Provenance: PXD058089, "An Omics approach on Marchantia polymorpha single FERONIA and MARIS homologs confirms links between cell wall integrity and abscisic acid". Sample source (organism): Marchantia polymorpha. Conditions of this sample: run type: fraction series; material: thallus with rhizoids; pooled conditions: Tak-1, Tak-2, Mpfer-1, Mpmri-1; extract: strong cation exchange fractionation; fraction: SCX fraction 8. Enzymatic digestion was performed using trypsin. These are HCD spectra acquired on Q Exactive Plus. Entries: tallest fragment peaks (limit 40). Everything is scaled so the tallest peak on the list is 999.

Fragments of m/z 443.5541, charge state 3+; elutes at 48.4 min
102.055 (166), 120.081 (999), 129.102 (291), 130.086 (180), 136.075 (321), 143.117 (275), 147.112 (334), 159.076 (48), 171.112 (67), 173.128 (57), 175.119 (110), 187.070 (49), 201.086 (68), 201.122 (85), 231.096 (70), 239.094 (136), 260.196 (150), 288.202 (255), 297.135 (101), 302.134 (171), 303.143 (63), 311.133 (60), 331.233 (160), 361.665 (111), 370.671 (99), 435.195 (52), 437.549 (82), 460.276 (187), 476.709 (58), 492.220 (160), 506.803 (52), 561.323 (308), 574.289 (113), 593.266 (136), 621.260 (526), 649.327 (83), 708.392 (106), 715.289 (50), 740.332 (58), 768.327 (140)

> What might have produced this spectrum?
YRDGEFTEALK (prob. 99%)

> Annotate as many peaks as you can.
- 147.112: y1
- 260.196: y2
- 331.233: y3
- 460.276: y4
- 561.323: y5
- 708.392: y6
- 435.195: b3
- 492.220: b4
- 621.260: b5
- 311.133: b5^2
- 768.327: b6
- 129.102: y1-H2O
- 130.086: y1-NH3
- 574.289: y10-H2O^2
- 303.143: b2-NH3
- 593.266: a5
- 740.332: a6
- 437.549: precursor-H2O^3
- 159.076: GE-CO internal
- 187.070: GE internal
- 201.086: EA internal
- 231.096: TE internal
- 302.134: TEA internal
- 102.055: imm(E)
- 120.081: imm(F)
- 136.075: imm(Y)

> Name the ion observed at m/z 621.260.
m/z: 621.260 | Ion: b5 | Description: the first 5 residues (YRDGE), charge 1+